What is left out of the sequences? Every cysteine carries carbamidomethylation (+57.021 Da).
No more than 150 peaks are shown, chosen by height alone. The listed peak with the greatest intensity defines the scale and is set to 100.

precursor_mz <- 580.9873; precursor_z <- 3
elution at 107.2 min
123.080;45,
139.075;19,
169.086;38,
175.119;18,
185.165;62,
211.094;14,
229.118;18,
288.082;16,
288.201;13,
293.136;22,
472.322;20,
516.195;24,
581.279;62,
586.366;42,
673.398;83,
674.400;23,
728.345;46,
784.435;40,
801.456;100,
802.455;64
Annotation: y7 801.456; y6 673.398; y7 isotope 802.455; a2 185.165; b7 728.345; y5 586.366; y7-NH3 784.435; y6 isotope 674.400; y4 472.322; int(DI) 229.118; y1 175.119; int(DGD) 288.082; y2 288.201
Top candidate: LVDGDIDLVQSNAILR 0.90
Modifications: none
Chemical formula: C75H129N21O26
Precursor mass error: -1.0 ppm
Explained intensity: 71%
Protein: glutathione transferase (CHLRE_17g742450v5, A0A2K3CRT9)
Position in protein: 37-52
Protein's organism: Chlamydomonas reinhardtii
Residues the ladder does not order: L1-D7, L8-V9, A13-I14

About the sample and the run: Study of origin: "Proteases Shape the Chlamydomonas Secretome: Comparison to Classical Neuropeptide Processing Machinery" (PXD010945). Organism of origin: Chlamydomonas reinhardtii. Sample details: material: soluble secretome of mating gametes; extract: SDS-PAGE gel slice, tryptic digest. For digestion, trypsin was used. Measured on Orbitrap Fusion.